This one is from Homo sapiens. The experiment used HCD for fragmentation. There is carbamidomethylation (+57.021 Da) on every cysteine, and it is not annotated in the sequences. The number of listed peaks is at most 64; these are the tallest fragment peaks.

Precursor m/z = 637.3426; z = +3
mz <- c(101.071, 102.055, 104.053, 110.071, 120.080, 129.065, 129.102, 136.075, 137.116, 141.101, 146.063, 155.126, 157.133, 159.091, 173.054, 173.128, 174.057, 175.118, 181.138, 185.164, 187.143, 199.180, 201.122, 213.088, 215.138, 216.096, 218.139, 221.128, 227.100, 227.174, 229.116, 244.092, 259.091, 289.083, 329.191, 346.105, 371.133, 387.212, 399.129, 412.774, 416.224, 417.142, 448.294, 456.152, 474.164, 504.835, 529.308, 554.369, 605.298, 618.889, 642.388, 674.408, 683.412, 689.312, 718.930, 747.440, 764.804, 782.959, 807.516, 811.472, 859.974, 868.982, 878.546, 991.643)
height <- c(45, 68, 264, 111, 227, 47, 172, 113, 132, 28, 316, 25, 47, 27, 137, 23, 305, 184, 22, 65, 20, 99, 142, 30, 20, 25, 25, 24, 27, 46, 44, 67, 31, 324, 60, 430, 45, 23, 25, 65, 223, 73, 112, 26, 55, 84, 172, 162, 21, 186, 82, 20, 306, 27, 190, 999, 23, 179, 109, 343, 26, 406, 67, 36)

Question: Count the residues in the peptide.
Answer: 18 residues.

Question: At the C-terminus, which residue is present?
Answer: Arginine [R].

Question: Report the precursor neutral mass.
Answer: It comes to 1909.006 Da, via (m/z − 1.00728) × 3.

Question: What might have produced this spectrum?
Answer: (ac)-MDGAGAEEVLAPLRLAVR
Conf.: near certain

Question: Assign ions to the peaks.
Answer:
101.071 → GA-CO internal
102.055 → immonium E
104.053 → immonium M
129.065 → GA internal
146.063 → a1+
173.054 → DG internal
174.057 → b1+
175.118 → y1+
201.122 → EV-CO internal
229.116 → EV internal
244.092 → DGA internal
259.091 → EE internal
289.083 → b2+
346.105 → b3+
399.129 → b4-H2O+
412.774 → y7++
417.142 → b4+
448.294 → y8++
456.152 → b5-H2O+
474.164 → b5+
504.835 → y9++
554.369 → y10++
618.889 → y11++
674.408 → y12-H2O++
683.412 → y12++
718.930 → y13++
747.440 → y14++
782.959 → y15++
807.516 → y7-NH3+
811.472 → y16++
859.974 → y17-H2O++
868.982 → y17++
878.546 → y8-NH3+
991.643 → y9-NH3+